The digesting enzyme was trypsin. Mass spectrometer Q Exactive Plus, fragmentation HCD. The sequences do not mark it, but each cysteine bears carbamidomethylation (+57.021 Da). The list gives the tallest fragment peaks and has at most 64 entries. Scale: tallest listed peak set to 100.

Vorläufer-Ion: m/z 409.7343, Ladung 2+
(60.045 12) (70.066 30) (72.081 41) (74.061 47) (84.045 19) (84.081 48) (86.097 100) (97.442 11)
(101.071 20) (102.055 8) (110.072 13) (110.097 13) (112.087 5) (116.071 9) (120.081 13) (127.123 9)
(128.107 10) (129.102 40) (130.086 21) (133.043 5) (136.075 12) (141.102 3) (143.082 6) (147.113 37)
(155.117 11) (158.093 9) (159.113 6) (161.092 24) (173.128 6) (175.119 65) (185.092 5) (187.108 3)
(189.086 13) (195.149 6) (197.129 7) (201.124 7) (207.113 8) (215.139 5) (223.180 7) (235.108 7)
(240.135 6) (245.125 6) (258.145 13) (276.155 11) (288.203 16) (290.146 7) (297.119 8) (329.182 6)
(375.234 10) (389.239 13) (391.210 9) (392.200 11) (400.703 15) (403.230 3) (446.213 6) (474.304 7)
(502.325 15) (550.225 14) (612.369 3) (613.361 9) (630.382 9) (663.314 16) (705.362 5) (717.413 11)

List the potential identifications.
{"TSQLLEK": "99%"}

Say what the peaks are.
60.05 is immonium S; 74.06 is a1; 84.05 is immonium E-H2O; 84.08 is immonium K-NH3; 86.10 is immonium L/I; 101.07 is immonium Q; 102.06 is immonium E; 129.10 is y1-H2O; 130.09 is y1-NH3; 147.11 is y1; 161.09 is a2; 189.09 is b2; 258.15 is y2-H2O; 276.16 is y2; 329.18 is internal SQL; 389.24 is y3; 502.33 is y4; 612.37 is y5-H2O; 613.36 is y5-NH3; 630.38 is y5; 717.41 is y6

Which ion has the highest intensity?
mz=86.097; ion=immonium L/I; description=the immonium ion of leucine or isoleucine

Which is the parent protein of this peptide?
Dynactin subunit 1 (Dctn1, O08788), residues 1155 to 1161.